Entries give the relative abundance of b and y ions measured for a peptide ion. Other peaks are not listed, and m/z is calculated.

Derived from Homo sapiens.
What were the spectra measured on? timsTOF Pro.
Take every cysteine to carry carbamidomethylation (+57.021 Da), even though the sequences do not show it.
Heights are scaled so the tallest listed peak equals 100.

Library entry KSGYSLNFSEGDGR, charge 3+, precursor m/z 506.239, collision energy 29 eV
267.119 39 y5++
404.189 100 y4
497.733 35 y9++
523.251 20 b5
533.231 28 y5
620.263 71 y6
636.335 40 b6
643.288 40 b12++
750.378 53 b7
767.332 39 y7
881.375 29 y8
897.446 28 b8
984.479 34 b9
994.459 12 y9
1113.521 22 b10

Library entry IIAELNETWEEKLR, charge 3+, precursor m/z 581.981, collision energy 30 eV
288.203 58 y2
416.298 54 y3
545.341 53 y4
602.801 74 y9++
654.382 72 b6
659.344 100 y10++
674.383 50 y5
723.865 88 y11++
759.383 56 y12++
783.425 9 b7
815.925 75 y13++
860.462 65 y6
961.510 98 y7
1090.553 57 y8
1204.596 48 y9

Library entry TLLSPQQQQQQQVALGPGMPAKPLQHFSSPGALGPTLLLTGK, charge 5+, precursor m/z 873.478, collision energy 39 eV
215.139 63 b2
328.223 100 b3
415.255 50 b4
421.771 88 y8++
531.350 89 y5
619.379 69 y13++
640.366 49 b6
644.434 45 y6
662.895 53 y14++
745.482 15 y7
768.425 34 b7
779.946 42 y16++
842.535 49 y8
896.484 46 b8
899.556 72 y9
1024.542 49 b9
1152.601 22 b10
1165.665 33 y23++
1280.659 6 b11
1408.718 17 b12

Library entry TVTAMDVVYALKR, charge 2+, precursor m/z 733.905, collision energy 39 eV
201.123 19 b2
302.171 93 b3
303.214 30 y2
373.208 19 b4
416.298 9 y3
487.335 44 y4
504.249 35 b5
619.276 21 b6
650.398 69 y5
718.344 20 b7
749.467 100 y6
817.412 8 b8
848.535 63 y7
963.562 76 y8
1094.603 38 y9
1164.597 11 b11
1165.640 19 y10
1266.688 25 y11

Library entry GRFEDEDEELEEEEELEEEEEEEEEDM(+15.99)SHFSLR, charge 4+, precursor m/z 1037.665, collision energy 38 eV
375.235 69 y3
610.757 82 b10++
675.278 100 b11++
739.799 49 b12++
956.381 57 y15++
989.905 41 b16++
1085.424 44 y17++
1107.422 64 b9
1118.948 26 b18++
1141.966 51 y18++
1206.487 65 y19++

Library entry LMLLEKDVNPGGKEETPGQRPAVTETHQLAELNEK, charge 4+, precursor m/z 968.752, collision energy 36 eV
358.216 93 b3
390.198 100 y3
503.282 38 y4
600.343 82 b5
703.362 42 y6
1174.596 43 y21++

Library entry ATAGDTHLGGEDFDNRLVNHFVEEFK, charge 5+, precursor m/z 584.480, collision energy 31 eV
294.181 94 y2
384.188 18 b8++
416.178 50 b5
423.224 33 y3
468.235 49 y7++
525.256 40 y8++
552.266 65 y4
651.335 25 y5
798.403 100 y6
881.411 65 b10
897.452 19 y14++
935.440 22 b18++
935.462 21 y7
1049.505 11 y8
1076.508 39 y18++
1201.580 19 y20++

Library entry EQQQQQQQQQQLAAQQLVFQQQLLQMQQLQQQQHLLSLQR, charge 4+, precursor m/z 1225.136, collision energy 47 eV
514.226 26 b4
625.852 100 y10++
642.284 91 b5
770.343 25 b6
898.401 61 b7
1004.031 96 y16++
1154.518 19 b9
1282.577 52 b10
1378.755 24 y11
1382.737 98 y22++

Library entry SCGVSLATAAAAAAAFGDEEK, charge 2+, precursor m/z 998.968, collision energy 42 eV
305.091 79 b3
405.198 67 y3
491.192 100 b5
577.246 67 y5
604.276 38 b6
724.315 31 y6
776.361 16 b8
795.352 33 y7
847.398 46 b9
866.389 62 y8
937.426 46 y9
1008.463 27 y10
1079.500 35 y11
1150.537 46 y12
1202.583 37 b14
1221.575 42 y13
1273.620 41 b15
1393.659 8 y15

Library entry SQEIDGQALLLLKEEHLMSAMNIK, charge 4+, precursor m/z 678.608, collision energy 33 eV
345.140 64 b3
458.225 40 b4
522.770 100 y9++
576.317 24 y5
630.273 46 b6
663.349 66 y6
758.332 45 b7
772.402 45 y13++
794.390 17 y7
828.944 48 y14++
829.369 25 b8
885.486 74 y15++
907.474 26 y8
942.028 42 y16++
942.453 50 b9
977.547 64 y17++
1070.087 42 y19++

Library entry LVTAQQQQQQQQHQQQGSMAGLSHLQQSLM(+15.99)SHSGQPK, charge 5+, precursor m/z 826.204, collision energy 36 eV
314.207 74 b3
429.246 55 y4
513.303 25 b5
516.278 57 y5
608.293 100 y11++
641.362 42 b6
740.369 65 y7
797.394 61 y14++
840.910 71 y15++
887.404 47 y8
961.481 84 y18++
1163.057 64 y22++
1215.579 39 y11

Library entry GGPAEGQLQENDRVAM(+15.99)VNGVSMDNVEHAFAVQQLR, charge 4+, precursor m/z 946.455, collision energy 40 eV
212.103 53 b3
283.140 100 b4
412.183 24 b5
469.204 31 b6
535.299 56 y9++
544.320 30 y4
597.263 33 b7
643.389 33 y5
706.376 56 y12++
710.347 70 b8
714.426 52 y6
761.866 28 b15++
835.384 41 b16++
838.405 59 b9
861.494 66 y7
872.925 34 y15++
884.918 39 b17++
922.460 33 y16++
932.531 49 y8
941.939 48 b18++
967.448 26 b10
970.450 34 b19++
1007.992 23 y18++
1057.526 52 y19++
1063.500 13 b21++
1069.590 21 y9
1081.491 30 b11
1131.044 66 y20++
1186.534 47 b23++
1198.633 15 y10
1351.661 16 y24++